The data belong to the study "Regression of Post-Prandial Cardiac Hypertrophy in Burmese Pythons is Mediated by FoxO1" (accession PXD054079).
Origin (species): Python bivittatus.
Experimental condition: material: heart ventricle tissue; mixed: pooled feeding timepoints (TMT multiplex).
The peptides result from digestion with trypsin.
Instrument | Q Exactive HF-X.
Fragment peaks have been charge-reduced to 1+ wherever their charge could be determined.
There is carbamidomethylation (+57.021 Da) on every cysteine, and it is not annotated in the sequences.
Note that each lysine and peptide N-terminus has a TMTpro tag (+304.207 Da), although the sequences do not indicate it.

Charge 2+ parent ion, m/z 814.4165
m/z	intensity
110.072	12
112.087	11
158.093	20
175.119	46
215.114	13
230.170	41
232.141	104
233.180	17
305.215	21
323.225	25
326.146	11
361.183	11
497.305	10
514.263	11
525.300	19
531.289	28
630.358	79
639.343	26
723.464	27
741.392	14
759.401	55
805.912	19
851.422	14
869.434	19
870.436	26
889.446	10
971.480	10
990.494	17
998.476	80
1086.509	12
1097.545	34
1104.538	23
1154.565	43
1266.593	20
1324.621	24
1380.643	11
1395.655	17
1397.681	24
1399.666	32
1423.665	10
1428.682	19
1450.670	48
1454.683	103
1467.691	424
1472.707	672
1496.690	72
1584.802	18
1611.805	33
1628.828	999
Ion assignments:
112.087  imm. R-NH3
158.093  y1-NH3
175.119  y1
215.114  y2-NH3
232.141  y2
305.215  whole tag
361.183  y3
497.305  a2
514.263  y5-NH3
525.300  b2
531.289  y5
630.358  y6
639.343  b3
741.392  y7-H2O
759.401  y7
851.422  b5-H2O
869.434  b5
870.436  y8-H2O
971.480  y9-H2O
998.476  b6
1086.509  y10-NH3
1097.545  b7
1154.565  b8
1266.593  y11
Peptide: GYNTEEVGLEGR (99%)
Chemical formula: C63[13C]7H111N17[15N]2O25
Theoretical neutral mass: 1626.8174 Da
Explained intensity: 21%
Backbone bonds with an ion: 10 of 11
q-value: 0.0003
From protein: Translation initiation factor eIF2B subunit epsilon (EIF2B5, A0A9F2QZE3)
Organism: Python bivittatus
Observed mass: 1626.818 Da
Stretches of unproven order: T4-E5